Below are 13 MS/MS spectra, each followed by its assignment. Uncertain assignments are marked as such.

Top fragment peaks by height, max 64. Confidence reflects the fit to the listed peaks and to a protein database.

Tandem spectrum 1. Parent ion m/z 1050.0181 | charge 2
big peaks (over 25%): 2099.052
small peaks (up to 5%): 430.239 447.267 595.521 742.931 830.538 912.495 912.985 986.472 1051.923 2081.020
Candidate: FQGMHGQQQVQHVFQTAK - 60%
Fragment assignments: no assignments

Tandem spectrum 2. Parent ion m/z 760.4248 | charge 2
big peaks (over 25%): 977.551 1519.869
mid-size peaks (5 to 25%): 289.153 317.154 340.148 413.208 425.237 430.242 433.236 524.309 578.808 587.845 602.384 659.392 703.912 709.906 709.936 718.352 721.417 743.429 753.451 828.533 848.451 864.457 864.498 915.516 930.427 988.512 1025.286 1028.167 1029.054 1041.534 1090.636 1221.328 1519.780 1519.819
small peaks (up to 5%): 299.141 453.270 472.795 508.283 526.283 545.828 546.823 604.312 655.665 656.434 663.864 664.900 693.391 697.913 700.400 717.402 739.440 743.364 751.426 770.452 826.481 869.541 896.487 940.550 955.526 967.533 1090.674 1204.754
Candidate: TTNILLNEKFQAK - 99%
Modifications: none | Calculated monoisotopic mass: 1518.8406 Da | Cleavages seen: 7 of 12 | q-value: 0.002
Fragment assignments: 289.153 [a3+], 299.141 [b3-H2O+], 317.154 [b3+], 413.208 [b4-NH3+], 430.242 [b4+], 526.283 [b5-NH3+], 545.828 [y9++], 659.392 [y11++], 709.906 [y12++], 751.426 [parent-H2O++], 770.452 [b7+], 864.457 [y7+], 977.551 [y8+], 1090.636 [y9+], 1519.869 [parent+]

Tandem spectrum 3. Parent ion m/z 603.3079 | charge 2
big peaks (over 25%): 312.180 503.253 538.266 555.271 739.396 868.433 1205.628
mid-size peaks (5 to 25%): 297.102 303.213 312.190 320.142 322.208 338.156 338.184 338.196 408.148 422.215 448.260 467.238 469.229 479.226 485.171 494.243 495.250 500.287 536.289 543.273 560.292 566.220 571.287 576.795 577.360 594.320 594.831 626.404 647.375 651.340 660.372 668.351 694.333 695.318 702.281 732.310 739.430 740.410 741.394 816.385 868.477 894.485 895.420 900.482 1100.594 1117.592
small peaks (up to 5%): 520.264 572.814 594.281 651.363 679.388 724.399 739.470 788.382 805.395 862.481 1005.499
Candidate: SIHEAIGADHR - 99%
Modifications: none | Calculated monoisotopic mass: 1204.5949 Da | Cleavages seen: 6 of 10 | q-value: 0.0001
Fragment assignments: 312.180 [y2+], 338.184 [b3+], 494.243 [y9-H2O++], 503.253 [y9++], 520.264 [b5-H2O+], 538.266 [b5+], 555.271 [y5+], 651.340 [b6+], 668.351 [y6+], 739.396 [y7+], 868.433 [y8+], 1005.499 [y9+]

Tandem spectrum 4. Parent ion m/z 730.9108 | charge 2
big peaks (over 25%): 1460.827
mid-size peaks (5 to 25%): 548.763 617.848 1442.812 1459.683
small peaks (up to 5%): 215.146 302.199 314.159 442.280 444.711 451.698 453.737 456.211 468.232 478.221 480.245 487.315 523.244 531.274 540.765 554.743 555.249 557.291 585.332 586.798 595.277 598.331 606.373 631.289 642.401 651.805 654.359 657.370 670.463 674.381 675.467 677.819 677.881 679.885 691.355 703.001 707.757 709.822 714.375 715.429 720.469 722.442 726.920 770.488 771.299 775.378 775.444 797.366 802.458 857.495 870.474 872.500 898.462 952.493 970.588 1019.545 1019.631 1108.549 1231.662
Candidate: KTSSSISQSLPLGR - 90%
Modifications: none | Calculated monoisotopic mass: 1459.7995 Da | Cleavages seen: 7 of 13 | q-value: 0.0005
Fragment assignments: 442.280 [y4+], 453.737 [b9++], 642.401 [y6+], 691.355 [b7+], 857.495 [y8+], 970.588 [y9+], 1019.545 [b10+], 1231.662 [y12+], 1460.827 [parent+]

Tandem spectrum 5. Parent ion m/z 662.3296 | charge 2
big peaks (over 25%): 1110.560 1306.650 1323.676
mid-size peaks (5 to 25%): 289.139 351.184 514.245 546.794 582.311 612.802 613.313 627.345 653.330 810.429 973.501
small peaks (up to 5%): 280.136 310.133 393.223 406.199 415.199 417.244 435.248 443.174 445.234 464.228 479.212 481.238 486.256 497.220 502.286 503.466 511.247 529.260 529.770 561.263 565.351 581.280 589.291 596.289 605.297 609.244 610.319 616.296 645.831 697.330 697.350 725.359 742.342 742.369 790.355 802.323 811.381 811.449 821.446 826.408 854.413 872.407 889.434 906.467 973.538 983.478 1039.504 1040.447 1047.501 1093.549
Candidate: VNHYLDFC(cam)KK - 99%
Modifications: carbamidomethylation on C8 | Calculated monoisotopic mass: 1322.6441 Da | Cleavages seen: 8 of 9 | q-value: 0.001
Fragment assignments: 351.184 [b3+], 435.248 [y3+], 497.220 [b4-NH3+], 514.245 [b4+], 582.311 [y4+], 589.291 [b9++], 612.802 [y9++], 653.330 [parent-H2O++], 697.330 [y5+], 742.342 [b6+], 810.429 [y6+], 872.407 [b7-NH3+], 889.434 [b7+], 973.501 [y7+], 1110.560 [y8+]

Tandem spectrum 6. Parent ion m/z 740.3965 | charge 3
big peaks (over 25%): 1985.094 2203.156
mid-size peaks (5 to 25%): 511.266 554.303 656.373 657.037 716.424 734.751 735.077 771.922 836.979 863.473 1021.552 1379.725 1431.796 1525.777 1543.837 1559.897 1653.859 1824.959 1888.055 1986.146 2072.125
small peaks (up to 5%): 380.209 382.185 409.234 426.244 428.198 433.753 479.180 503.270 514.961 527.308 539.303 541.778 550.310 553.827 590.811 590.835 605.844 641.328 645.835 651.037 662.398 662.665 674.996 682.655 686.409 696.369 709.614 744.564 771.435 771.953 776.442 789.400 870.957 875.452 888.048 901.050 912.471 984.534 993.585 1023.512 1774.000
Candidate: FSPNTLQPTIVSASWDKTVK - 90%
Modifications: none | Calculated monoisotopic mass: 2218.1634 Da | Cleavages seen: 9 of 19 | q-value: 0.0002
Fragment assignments: 380.209 [y6-NH3++], 426.244 [internal PNTL], 428.198 [b4-H2O+], 554.303 [internal PNTLQ], 771.435 [y14-H2O++], 771.922 [y14-NH3++], 776.442 [y6+], 836.979 [y15++], 863.473 [y7+], 984.534 [y18-NH3++], 1021.552 [y9+], 1431.796 [y13+], 1774.000 [y16+], 1888.055 [y17+], 1985.094 [y18+], 2072.125 [y19+]

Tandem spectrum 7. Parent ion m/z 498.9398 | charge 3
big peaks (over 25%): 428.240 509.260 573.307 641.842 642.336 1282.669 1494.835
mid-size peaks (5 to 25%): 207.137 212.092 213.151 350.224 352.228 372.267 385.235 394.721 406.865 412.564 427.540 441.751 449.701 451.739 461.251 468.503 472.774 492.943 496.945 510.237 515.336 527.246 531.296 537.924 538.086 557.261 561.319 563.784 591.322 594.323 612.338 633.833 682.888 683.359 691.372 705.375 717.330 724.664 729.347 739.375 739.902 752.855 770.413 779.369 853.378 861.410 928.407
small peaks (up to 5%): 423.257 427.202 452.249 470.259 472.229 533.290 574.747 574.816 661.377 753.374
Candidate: LVHKDDIEDVRR - 90%
Modifications: none | Calculated monoisotopic mass: 1493.7950 Da | Cleavages seen: 4 of 11 | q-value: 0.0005
Fragment assignments: 207.137 [y3-NH3++], 350.224 [b3+], 461.251 [y11+++], 492.943 [parent-H2O+++], 509.260 [y8++], 573.307 [y9++], 641.842 [y10++], 691.372 [y11++], 1282.669 [y10+]

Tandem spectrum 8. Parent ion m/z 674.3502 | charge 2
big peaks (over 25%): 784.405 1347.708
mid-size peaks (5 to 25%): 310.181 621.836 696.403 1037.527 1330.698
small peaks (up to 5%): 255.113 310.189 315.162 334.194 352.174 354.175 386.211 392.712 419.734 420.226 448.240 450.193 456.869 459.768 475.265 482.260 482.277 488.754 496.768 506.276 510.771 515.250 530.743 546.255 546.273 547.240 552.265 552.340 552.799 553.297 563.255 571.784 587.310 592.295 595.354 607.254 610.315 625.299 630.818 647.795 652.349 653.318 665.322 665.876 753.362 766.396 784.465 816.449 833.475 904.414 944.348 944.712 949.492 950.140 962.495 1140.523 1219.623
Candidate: KDAAEHTLTAYK - 90%
Modifications: none | Calculated monoisotopic mass: 1346.6830 Da | Cleavages seen: 9 of 11 | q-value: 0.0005
Fragment assignments: 310.181 [y2+], 315.162 [b3+], 386.211 [b4+], 482.260 [y4+], 510.771 [b10-H2O++], 515.250 [b5+], 552.799 [y10++], 592.295 [b11-H2O++], 595.354 [y5+], 610.315 [y11++], 696.403 [y6+], 753.362 [b7+], 816.449 [y7-NH3+], 833.475 [y7+], 949.492 [b9-H2O+], 962.495 [y8+], 1219.623 [y11+], 1347.708 [parent+]

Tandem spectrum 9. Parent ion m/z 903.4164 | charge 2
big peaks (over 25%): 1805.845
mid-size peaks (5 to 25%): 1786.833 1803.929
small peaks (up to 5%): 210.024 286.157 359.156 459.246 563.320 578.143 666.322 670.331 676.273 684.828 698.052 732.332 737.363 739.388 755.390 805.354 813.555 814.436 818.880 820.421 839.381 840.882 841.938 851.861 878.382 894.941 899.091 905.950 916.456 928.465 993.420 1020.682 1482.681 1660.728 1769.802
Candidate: AFDDWKDDNPRGAGNK - 60%
Fragment assignments: 670.331 [y12-H2O++], 878.382 [b7+], 928.465 [y9+]

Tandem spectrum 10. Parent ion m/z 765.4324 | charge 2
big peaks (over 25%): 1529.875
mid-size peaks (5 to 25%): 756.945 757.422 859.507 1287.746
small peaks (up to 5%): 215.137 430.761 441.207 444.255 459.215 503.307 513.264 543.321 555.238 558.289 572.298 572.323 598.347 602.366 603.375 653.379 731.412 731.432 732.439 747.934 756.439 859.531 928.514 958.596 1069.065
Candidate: ELTDLVKEVSVAAR - 90%
Modifications: none | Calculated monoisotopic mass: 1528.8461 Da | Cleavages seen: 7 of 13 | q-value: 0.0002
Fragment assignments: 215.137 [a2+], 441.207 [b4-H2O+], 459.215 [b4+], 503.307 [y5+], 572.298 [b5+], 598.347 [b11-H2O++], 602.366 [y6+], 731.412 [y7+], 756.439 [parent-H2O++], 756.945 [parent-H2O++ iso1], 859.507 [y8+], 928.514 [b8+], 958.596 [y9+], 1287.746 [y12+], 1529.875 [parent+]

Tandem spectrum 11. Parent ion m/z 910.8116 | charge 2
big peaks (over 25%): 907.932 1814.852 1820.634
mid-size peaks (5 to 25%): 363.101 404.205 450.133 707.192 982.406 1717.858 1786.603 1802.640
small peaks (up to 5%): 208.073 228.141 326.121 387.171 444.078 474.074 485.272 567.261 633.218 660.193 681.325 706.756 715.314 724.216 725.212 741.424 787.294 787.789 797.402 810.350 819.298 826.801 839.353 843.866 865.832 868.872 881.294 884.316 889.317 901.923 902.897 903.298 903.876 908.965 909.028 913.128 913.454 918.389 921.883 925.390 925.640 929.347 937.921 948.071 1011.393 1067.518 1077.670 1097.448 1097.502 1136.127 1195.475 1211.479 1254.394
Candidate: SC(cam)DSC(cam)NDGDENYC(cam)PK - 90%
Modifications: carbamidomethylation on C2, carbamidomethylation on C5 and carbamidomethylation on C13 | Calculated monoisotopic mass: 1819.6084 Da | Cleavages seen: 10 of 14 | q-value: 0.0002
Fragment assignments: 363.101 [b3+], 387.171 [y3-NH3+], 404.205 [y3+], 450.133 [b4+], 567.261 [y4+], 707.192 [b6-NH3+], 724.216 [b6+], 787.294 [y13++], 787.789 [y13++ iso1], 810.350 [y6+], 925.390 [y7+], 982.406 [y8+], 1097.448 [y9+], 1211.479 [y10+], 1254.394 [b11+], 1820.634 [parent+]

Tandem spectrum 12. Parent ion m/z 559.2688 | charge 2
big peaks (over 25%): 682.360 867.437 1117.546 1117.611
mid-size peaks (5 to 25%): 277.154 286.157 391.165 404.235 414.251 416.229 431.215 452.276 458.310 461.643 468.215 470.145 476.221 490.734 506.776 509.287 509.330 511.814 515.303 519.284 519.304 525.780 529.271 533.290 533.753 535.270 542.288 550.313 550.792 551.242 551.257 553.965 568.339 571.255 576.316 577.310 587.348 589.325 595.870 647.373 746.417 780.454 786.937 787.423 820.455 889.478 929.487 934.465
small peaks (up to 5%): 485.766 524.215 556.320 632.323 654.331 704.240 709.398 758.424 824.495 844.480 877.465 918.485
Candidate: SYGQYGSTVR - 90%
Modifications: none | Calculated monoisotopic mass: 1116.5200 Da | Cleavages seen: 3 of 9 | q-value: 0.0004
Fragment assignments: 519.284 [y5+], 682.360 [y6+], 867.437 [y8+]

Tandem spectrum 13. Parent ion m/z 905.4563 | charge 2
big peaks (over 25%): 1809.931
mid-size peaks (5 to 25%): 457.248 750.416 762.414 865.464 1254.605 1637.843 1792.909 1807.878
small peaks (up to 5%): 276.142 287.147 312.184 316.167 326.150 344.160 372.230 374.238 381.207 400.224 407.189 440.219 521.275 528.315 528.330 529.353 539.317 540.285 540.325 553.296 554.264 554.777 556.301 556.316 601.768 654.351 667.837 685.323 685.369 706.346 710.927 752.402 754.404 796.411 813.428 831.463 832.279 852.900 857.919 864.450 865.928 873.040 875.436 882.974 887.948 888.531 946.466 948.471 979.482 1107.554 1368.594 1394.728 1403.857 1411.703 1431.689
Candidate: ATNIGVFQDNPNNLHR - 90%
Modifications: none | Calculated monoisotopic mass: 1808.8918 Da | Cleavages seen: 10 of 15 | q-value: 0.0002
Fragment assignments: 312.184 [y2+], 372.230 [a4+], 400.224 [b4+], 440.219 [b5-NH3+], 457.248 [b5+], 539.317 [y4+], 554.264 [y9++], 556.316 [b6+], 685.369 [b7-H2O+], 750.416 [y6+], 813.428 [b8-H2O+], 864.450 [y7+], 946.466 [b9+], 979.482 [y8+], 1107.554 [y9+], 1254.605 [y10+], 1368.594 [b13-NH3+], 1637.843 [y14+], 1809.931 [parent+]

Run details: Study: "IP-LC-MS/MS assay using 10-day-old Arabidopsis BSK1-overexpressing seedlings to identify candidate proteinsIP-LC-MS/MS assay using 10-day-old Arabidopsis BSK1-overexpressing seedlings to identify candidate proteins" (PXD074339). The biological material was derived from Arabidopsis thaliana. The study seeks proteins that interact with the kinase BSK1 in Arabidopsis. Recorded for this sample: material: seedlings; time: 10 days; extract: anti-GFP immunoprecipitation. Protease used: trypsin. The fragmentation method was CID, and the measurements were made on timsTOF Pro.